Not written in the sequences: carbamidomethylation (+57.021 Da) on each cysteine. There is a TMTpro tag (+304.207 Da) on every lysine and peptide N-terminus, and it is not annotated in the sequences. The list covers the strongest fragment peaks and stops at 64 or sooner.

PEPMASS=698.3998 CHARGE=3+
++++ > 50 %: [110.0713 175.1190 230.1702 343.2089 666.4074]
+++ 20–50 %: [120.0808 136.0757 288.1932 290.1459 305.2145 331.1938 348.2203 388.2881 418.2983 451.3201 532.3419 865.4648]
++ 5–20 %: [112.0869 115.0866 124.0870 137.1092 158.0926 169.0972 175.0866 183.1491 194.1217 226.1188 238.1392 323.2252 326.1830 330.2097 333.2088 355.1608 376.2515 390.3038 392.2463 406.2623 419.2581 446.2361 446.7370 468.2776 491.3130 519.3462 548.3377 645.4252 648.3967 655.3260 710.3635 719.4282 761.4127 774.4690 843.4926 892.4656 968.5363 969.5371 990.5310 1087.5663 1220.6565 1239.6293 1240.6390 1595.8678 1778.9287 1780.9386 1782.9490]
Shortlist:
* SVLDQLQDKDPAR (prob. 0.90)
Modifications: only the fixed ones | Calculated monoisotopic mass: 2092.1774 Da | Backbone bonds with an ion: 5 of 12 | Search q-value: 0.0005 | Organism: Homo sapiens | Neutral mass: 2092.178 Da
Peak labels: R-NH3 immonium = 112.0869 | y1-NH3+ = 158.0926 | y1+ = 175.1190 | intact tag = 305.2145 | y3-NH3+ = 326.1830 | y3+ = 343.2089 | b1+ = 392.2463 | b2+ = 491.3130 | b4+ = 719.4282
Probable co-eluting peptide: INLESEPQEFKPIGTAHNR (4+, m/z 697.89): b2+ = 532.3419 | b3+ = 645.4252 | y6+ = 655.3260 | b4+ = 774.4690 | y8+ = 865.4648

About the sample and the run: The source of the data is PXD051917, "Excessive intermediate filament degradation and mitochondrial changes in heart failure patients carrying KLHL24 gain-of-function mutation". Sample origin: Homo sapiens. The enzyme used for digestion was trypsin. MS2 spectra: HCD, acquired on Orbitrap Exploris 480.